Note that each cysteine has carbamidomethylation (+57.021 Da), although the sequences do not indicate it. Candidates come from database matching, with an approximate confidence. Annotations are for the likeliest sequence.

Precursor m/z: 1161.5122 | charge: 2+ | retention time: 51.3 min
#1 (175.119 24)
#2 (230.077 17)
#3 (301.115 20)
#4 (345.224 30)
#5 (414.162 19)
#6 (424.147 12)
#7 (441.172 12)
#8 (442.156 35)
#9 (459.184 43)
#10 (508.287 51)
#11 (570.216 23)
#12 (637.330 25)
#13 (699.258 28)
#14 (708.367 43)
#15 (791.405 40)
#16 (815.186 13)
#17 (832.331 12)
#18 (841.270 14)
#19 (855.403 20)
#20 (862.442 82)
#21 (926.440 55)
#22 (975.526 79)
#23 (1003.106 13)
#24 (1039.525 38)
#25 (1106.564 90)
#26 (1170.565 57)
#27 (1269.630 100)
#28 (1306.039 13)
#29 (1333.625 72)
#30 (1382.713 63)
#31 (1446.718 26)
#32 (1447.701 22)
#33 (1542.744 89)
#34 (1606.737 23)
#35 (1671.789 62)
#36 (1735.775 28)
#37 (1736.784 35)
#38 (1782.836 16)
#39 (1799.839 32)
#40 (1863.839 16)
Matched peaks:
175.119: y_1
345.224: y_3
508.287: y_4
637.330: y_5
708.367: y_6
855.403: y_7
926.440: y_8
1039.525: y_9
1170.565: y_10
1333.625: y_11
1446.718: y_12
1606.737: y_13
1735.775: y_14
1863.839: y_15
459.184: b_5
791.405: y_7-64
862.442: y_8-64
975.526: y_9-64
1106.564: y_10-64
1269.630: y_11-64
1382.713: y_12-64
1542.744: y_13-64
1671.789: y_14-64
1799.839: y_15-64
441.172: b_5-18
442.156: b_5-17
570.216: b_6-17
699.258: b_7-17
230.077: internal DN
301.115: internal DNA
1736.784: y_14 isotope
Peptide call: GTDNAQECLYMLAM[Oxidation]AEYGLR (0.99)
Molecular formula: C97H152N26O34S3 | Precursor error: -1.2 ppm | Intensity explained: 91% | Cleavages seen: 14 of 19 | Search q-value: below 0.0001 | Precursor neutral mass: 2321.010 Da

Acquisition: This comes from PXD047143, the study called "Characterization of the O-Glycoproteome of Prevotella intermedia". Organism(s): Prevotella intermedia ATCC 25611 = DSM 20706. Conditions of this sample: strain: ATCC 25611. Proteins were subjected to digestion with trypsin. Spectra were acquired on Orbitrap Fusion Lumos.